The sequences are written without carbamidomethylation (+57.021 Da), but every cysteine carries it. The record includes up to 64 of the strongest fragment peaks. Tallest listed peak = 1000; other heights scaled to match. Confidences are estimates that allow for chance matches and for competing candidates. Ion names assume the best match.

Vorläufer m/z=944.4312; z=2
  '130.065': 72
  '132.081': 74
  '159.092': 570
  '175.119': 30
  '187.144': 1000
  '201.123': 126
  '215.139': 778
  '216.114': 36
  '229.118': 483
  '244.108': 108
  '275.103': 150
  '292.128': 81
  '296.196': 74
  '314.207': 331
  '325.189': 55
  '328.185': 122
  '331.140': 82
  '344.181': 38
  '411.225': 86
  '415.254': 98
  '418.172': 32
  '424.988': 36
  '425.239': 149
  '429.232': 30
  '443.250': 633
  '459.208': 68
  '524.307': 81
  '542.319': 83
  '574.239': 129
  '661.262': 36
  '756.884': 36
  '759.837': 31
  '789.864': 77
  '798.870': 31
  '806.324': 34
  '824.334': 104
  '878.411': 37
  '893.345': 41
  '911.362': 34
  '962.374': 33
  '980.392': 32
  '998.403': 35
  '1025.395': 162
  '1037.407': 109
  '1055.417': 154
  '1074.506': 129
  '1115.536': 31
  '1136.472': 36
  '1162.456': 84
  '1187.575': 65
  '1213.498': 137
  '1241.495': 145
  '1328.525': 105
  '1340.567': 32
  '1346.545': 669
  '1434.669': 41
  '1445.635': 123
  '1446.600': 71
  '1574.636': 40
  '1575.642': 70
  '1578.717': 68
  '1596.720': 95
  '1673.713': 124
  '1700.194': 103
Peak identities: {"292.13": "y2 +WS", "1025.40": "y9", "1162.46": "y10 +H", "1346.55": "y12 +PS", "1445.64": "y13 +V", "1574.64": "y14 +E", "1673.71": "y15 +V", "215.14": "b2 +TI", "314.21": "b3 +V", "443.25": "b4 +E", "542.32": "b5 +V", "1115.54": "b10", "1596.72": "b15", "798.87": "b15(2+)", "331.14": "y3-H2O", "418.17": "y4-H2O", "1328.53": "y12-H2O", "296.20": "b3-H2O", "425.24": "b4-H2O", "524.31": "b5-H2O", "1434.67": "b13-H2O", "1578.72": "b15-H2O", "789.86": "b15-H2O(2+)", "187.14": "a2", "415.25": "a4", "201.12": "internal VE-CO", "216.11": "internal GW-CO", "229.12": "internal VE", "244.11": "internal GW", "328.19": "internal VEV", "459.21": "internal PSHH", "574.24": "internal PSHHD", "159.09": "immonium W", "1575.64": "y14 iso1"}
Best match: TIVEVPSHHDSYSSGWS [secure]
PTMs: none | Elemental formula: C83H118N22O29 | Theoretical neutral mass: 1886.8435 Da | Precursor mass error: +2.3 ppm | From protein: RE42327p (Osi3, Q8SYQ5) | Position in protein: 228-244 | Measured neutral mass: 1886.848 Da

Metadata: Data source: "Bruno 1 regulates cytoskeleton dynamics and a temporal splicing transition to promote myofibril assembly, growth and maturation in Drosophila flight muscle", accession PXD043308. The specimen is from Drosophila melanogaster. Experimental condition: material: flight muscle. The digestion used trypsin. The peptide ions were fragmented by HCD; the mass spectrometer was Q Exactive HF.